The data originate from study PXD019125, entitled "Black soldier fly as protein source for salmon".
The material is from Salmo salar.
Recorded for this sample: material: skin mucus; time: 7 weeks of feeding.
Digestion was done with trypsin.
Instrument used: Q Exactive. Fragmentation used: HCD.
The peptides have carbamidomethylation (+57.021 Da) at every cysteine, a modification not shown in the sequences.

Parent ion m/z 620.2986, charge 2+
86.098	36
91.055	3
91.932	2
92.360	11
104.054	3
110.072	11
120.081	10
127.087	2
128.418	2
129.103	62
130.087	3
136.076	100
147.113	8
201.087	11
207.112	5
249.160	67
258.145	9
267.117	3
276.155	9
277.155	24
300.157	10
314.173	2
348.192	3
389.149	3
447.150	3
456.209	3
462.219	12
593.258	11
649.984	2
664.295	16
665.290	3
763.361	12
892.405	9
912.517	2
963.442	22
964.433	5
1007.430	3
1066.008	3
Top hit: YLAEVAMGEEK
Confidence: 0.99
Modifications: none
Chemical formula: C54H86N12O19S
Mass error: -2.1 ppm
Bonds covered: 8 of 10
Protein's organism: Salmo salar
Neutral mass: 1238.583 Da
Order not shown by the fragments: Y1-L2, G8-E9
Fragment matches: y1 (147.113) | y2 (276.155) | y4 (462.219) | y5 (593.258) | y6 (664.295) | y7 (763.361) | y8 (892.405) | y9 (963.442) | b2 (277.155) | b3 (348.192) | b9 (964.433) | y1-18 (129.103) | y1-17 (130.087) | y2-18 (258.145) | a2 (249.160) | internal AE (201.087) | internal AEV (300.157) | internal LAE (314.173) | internal AMGE (389.149) | internal MGEE (447.150) | imm. L/I (86.098) | imm. M (104.054) | imm. Y (136.076)